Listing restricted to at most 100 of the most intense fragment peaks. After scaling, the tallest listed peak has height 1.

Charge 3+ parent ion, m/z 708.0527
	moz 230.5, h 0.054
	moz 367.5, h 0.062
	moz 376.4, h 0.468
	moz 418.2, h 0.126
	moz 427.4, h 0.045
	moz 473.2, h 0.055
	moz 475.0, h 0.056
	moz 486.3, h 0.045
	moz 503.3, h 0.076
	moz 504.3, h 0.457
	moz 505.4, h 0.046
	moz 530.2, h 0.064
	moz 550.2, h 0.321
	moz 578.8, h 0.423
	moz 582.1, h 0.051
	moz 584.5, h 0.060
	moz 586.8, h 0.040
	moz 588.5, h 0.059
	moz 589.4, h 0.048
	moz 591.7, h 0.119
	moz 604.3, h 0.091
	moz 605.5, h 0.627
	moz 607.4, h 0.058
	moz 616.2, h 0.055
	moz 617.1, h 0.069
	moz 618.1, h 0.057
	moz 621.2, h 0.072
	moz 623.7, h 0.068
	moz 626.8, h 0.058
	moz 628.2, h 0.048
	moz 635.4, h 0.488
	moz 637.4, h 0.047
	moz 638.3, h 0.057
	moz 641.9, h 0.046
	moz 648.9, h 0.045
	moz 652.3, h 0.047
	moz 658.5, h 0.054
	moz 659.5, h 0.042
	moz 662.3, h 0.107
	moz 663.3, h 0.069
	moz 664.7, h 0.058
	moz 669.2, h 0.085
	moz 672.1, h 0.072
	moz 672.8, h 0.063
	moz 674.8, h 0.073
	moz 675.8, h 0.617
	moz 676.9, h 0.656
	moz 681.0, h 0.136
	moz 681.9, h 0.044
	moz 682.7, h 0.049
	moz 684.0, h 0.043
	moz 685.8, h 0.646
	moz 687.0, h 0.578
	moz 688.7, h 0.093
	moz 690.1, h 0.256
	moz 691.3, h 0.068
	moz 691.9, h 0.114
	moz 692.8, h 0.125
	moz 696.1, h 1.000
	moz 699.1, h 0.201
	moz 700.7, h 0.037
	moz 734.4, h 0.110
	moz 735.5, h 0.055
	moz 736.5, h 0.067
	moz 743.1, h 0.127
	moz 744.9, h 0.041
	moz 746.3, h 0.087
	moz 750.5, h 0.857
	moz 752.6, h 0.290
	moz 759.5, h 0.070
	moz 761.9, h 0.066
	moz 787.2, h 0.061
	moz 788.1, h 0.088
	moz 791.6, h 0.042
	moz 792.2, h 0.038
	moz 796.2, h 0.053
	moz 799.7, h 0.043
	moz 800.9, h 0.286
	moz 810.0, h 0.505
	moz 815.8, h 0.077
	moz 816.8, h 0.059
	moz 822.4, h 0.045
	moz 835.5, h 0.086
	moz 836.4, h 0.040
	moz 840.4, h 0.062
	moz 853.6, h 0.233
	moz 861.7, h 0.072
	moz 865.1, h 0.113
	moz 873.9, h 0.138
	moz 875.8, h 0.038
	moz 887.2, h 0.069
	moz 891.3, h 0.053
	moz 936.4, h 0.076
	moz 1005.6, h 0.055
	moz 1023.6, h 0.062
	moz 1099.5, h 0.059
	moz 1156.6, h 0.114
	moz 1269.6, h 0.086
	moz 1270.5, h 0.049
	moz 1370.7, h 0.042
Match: [+229.1629]-YK[+42.0106]VC[+57.0215]NYGLTFTQK[+229.1629], 99%
Chemical formula: C92[13C]8H154N20[15N]2O26S
Precursor error: +1.3 ppm
Explained intensity: 49%
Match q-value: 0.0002
Source protein: Non-selective voltage-gated ion channel VDAC3 (VDAC3, Q9Y277)
Protein positions: 62-74
Protein's organism: Homo sapiens
Observed mass: 2121.136 Da
Ion assignments: 750.5 -> b10-H2O^2+, 676.9 -> b9-H2O^2+, 685.8 -> b9^2+, 605.5 -> y3, 810.0 -> b11^2+, 635.4 -> b8^2+, 376.4 -> y1, 504.3 -> y2, 578.8 -> b7^2+, 550.2 -> b6^2+, 752.6 -> y4, 853.6 -> y5, 873.9 -> b12^2+, 1156.6 -> b7, 865.1 -> b12-H2O^2+, 662.3 -> b3, 835.5 -> y5-H2O, 1269.6 -> b8, 936.4 -> b5, 759.5 -> b10^2+, 1023.6 -> y7, 588.5 -> y3-NH3, 1270.5 -> b8 M+1, 505.4 -> y2 M+1, 1370.7 -> b9, 836.4 -> y5-H2O M+1

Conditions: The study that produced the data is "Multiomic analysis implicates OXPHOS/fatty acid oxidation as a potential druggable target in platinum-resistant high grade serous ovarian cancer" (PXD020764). The sample was taken from Homo sapiens. Experimental condition: material: cells; health: high grade serous ovarian cancer; extract: acetyl-lysine peptide enrichment (acetylome); multiplexed conditions: cell line pairs (platinum-sensitive and resistant), carboplatin 8 h, 24 h or vehicle, plus bridge channel. For digestion, trypsin was used. For these measurements the instrument was Orbitrap Fusion and fragmentation was done by CID. Expect fragment mass errors of up to 0.5 m/z.